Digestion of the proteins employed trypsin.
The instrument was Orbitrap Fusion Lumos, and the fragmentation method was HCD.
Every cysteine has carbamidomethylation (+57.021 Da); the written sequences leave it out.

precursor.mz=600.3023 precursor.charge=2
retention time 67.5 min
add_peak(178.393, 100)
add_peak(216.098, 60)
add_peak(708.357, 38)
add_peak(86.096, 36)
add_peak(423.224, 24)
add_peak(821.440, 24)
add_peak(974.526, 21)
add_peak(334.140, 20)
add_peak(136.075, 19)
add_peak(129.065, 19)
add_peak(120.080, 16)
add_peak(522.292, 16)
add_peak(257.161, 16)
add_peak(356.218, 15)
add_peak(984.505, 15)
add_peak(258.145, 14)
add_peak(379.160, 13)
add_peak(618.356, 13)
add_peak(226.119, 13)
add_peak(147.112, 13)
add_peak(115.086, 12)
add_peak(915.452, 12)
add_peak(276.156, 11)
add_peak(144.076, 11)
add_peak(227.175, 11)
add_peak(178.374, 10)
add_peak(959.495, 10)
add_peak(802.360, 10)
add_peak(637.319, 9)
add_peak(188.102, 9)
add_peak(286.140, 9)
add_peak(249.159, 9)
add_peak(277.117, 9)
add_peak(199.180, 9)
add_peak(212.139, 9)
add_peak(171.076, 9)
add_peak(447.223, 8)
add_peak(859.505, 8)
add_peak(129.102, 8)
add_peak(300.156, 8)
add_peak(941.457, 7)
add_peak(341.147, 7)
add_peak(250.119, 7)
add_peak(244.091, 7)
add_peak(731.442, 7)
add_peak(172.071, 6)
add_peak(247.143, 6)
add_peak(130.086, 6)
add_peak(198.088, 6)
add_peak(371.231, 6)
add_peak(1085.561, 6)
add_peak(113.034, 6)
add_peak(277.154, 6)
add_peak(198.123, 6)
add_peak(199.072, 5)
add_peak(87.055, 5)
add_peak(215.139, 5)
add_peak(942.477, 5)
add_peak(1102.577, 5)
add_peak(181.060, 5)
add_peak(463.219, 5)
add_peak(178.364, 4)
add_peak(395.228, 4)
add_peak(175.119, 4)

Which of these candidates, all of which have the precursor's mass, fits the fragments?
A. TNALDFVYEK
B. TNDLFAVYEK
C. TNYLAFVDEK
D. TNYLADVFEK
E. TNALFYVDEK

The answer is D, TNYLADVFEK. A count of matched b and y ions gives 4 for A, 4 for B, 8 for C, 10 for D and 4 for E.

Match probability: 99%
Matched peaks: 147.112 y1, 276.156 y2, 423.224 y3, 522.292 y4, 637.319 y5, 708.357 y6, 821.440 y7, 984.505 y8, 216.098 b2, 379.160 b3, 129.102 y1-18, 130.086 y1-17, 258.145 y2-18, 198.088 b2-18, 199.072 b2-17, 188.102 a2, 247.143 int. VF, 249.159 int. YL-28, 277.117 int. FE, 277.154 int. YL, 286.140 int. ADV, 300.156 int. LAD, 463.219 int. YLAD, 86.096 imm(L/I), 87.055 imm(N), 120.080 imm(F), 136.075 imm(Y)